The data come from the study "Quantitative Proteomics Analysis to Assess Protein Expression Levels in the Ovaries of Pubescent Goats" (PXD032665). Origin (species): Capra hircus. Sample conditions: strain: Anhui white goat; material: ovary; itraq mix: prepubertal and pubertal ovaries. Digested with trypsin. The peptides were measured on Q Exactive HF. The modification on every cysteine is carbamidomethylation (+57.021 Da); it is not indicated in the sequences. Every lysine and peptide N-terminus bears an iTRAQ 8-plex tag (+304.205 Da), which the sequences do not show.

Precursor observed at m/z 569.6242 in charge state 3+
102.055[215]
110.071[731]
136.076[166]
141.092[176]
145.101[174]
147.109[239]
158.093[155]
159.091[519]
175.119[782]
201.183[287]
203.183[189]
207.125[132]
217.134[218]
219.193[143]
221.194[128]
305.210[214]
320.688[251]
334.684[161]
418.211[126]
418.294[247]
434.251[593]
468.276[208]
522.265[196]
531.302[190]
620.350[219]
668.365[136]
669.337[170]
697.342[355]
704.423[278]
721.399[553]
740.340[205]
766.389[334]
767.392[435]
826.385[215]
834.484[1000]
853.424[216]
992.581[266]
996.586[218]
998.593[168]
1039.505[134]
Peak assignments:
y(1)+ +R: 175.119
y(6)+: 740.340
y(7)+ +L: 853.424
y(8)+ +W: 1039.505
b(1)+ +E: 434.251
b(2)+ +P: 531.302
b(3)+ +H: 668.365
b(3)++: 334.684
y(1)-NH3+: 158.093
y(7)-H2O++: 418.211
E immonium: 102.055
H immonium: 110.071
W immonium: 159.091
intact tag: 305.210
Top hit: EPHWLFGTMER [99%]
PTMs: only the fixed ones; Formula: C71[13C]7H115N20[15N]O20S; Bond coverage: 6 of 10; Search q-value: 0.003